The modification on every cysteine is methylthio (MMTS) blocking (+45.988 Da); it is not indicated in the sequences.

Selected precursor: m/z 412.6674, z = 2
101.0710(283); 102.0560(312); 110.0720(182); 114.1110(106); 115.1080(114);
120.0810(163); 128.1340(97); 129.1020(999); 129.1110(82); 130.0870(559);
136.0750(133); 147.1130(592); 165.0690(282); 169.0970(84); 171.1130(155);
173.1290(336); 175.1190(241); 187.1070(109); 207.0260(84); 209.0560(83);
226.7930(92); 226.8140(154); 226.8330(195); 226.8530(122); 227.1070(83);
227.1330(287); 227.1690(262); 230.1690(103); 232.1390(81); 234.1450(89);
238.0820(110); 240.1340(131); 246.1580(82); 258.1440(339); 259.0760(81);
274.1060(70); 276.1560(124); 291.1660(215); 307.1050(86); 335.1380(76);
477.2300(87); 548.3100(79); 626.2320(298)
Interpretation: TPCGEGSK [confident, 99%]
Modified residues: only the fixed ones
Elemental formula: C31H53N9O13S2
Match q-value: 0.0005
Protein: Small ribosomal subunit protein uS10 (RPS20, P60866)
Species: Homo sapiens
Residues whose order the peaks leave open: T1-P2, G4-E5
Identified fragments: imm. E 102.0560 | y1-H2O+ 129.1020 | y1-NH3+ 130.0870 | y1+ 147.1130 | a2+ 171.1130 | y2+ 234.1450 | internal EGS 274.1060 | y3+ 291.1660 | y5+ 477.2300 | y6+ 626.2320

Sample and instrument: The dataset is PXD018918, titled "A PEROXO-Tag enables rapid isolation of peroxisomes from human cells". The sample under study is from Homo sapiens. Conditions of this sample: strain: HEK293T; material: peroxisome immunoprecipitate; extract: anti-HA immunoprecipitation (PEROXO-IP); pool: Control-PEROXO and HA-PEROXO cells combined, high pH fractionated. The sample was digested using trypsin. The experiment used Q Exactive HF-X as its mass spectrometer.